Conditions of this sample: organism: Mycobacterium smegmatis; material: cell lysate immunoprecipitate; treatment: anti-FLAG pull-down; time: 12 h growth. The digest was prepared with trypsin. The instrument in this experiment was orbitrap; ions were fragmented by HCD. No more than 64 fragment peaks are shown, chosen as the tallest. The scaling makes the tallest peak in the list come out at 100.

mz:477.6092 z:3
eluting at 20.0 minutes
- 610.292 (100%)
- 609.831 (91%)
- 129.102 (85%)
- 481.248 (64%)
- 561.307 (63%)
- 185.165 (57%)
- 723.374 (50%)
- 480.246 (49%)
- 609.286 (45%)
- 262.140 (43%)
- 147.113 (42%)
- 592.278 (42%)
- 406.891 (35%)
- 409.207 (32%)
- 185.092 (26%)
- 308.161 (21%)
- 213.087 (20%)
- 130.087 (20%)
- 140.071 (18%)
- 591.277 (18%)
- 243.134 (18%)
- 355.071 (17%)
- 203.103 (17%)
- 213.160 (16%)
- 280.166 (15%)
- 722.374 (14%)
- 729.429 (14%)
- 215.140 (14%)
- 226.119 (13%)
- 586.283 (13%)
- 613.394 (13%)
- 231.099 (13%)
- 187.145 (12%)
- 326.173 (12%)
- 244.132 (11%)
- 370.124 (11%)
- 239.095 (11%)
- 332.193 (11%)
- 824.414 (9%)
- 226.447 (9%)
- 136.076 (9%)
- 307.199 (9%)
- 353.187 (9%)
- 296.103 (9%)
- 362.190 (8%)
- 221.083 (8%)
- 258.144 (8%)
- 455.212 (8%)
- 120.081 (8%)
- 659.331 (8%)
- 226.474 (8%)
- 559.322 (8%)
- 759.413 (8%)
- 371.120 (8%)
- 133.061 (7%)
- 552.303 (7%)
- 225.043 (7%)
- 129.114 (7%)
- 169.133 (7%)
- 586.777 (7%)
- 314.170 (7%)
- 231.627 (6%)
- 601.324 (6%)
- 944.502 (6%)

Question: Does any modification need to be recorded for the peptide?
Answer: No modifications to list.

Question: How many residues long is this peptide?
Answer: It has 14 residues.

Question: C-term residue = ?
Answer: K (lysine).

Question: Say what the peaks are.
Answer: [(147.113, "y1 +K"), (332.193, "y3 +GQ"), (559.322, "y5 +VQ"), (280.166, "y5(2+)"), (729.429, "y7 +GL"), (561.307, "y11(2+)"), (609.831, "y12(2+) +P"), (406.891, "y12(3+)"), (213.160, "b2 +IV"), (759.413, "b8"), (129.102, "y1-H2O"), (130.087, "y1-NH3"), (258.144, "y2-NH3"), (552.303, "y11-H2O(2+)"), (601.324, "y12-NH3(2+)"), (185.165, "a2")]

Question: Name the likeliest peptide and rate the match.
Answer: IVPPGTHGLVQGQK 99%